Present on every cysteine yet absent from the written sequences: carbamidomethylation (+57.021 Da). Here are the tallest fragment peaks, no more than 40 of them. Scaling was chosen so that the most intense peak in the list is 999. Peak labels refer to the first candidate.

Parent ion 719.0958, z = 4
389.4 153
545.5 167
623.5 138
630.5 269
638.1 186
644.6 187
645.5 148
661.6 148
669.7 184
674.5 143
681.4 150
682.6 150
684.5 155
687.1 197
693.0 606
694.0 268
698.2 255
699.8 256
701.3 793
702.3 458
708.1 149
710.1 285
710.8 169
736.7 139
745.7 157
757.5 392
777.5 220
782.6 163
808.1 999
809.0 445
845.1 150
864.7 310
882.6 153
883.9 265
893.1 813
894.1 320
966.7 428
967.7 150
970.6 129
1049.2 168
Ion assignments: y5 = 623.5, y7 +PG = 777.5, y7++ = 389.4, y13++ = 693.0, y14++ +E = 757.5, y15++ +T = 808.1, y16++ +L = 864.7, y17++ +G = 893.1, y18++ +F = 966.7, y19+++ +C = 698.2, b8 = 782.6, b10++ +CF = 545.5, b12++ +GL = 630.5, b14++ +TE = 745.7, b19+++ = 661.6, b20++ +D = 1049.2, b20+++ = 699.8
Best hit: LAKGELLGCFGLTEPNHGSDPGSMETR, high, 90%
Mods: only the fixed ones; Chemical formula: C121H193N35O42S2; Theoretical neutral mass: 2872.3484 Da; Precursor error: +2.0 ppm; Share of listed intensity explained: 51%; Bond coverage: 10 of 26; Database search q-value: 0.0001; From protein: Glutaryl-CoA dehydrogenase, mitochondrial (Gcdh, A6IY64); Protein positions: 177-203; Measured neutral mass: 2872.354 Da; Order taken from the database: L1-G8, P15-S19, P21-G22, S23-R27

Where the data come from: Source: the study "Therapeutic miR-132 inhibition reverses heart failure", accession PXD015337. The sample was prepared from Rattus norvegicus. Proteolysis was carried out with trypsin. The instrument in this experiment was Orbitrap Fusion Lumos. Fragment masses are of low resolution, good to about 0.5 m/z.